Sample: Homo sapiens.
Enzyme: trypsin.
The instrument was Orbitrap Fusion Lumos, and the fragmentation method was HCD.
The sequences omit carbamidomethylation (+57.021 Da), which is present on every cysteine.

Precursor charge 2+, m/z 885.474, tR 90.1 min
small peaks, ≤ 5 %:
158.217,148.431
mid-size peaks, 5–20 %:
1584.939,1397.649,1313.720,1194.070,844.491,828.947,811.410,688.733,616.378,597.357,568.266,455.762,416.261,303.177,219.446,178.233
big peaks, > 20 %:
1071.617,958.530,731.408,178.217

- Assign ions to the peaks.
  303.177,y2
416.261,y3
616.378,y5
731.408,y6
828.947,y13 2+
844.491,y7
958.530,y8
1071.617,y9

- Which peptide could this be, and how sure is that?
  1. [Acetyl]-ADLDK[GG]LNIDSIIQR	99%

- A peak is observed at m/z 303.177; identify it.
  The peak at m/z 303.177 is the ion y2, which here means the last 2 residues (QR), charge 1+.

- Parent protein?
  Serine/threonine-protein phosphatase PP1-gamma catalytic subunit (PPP1CC, P36873), residues 2 to 15.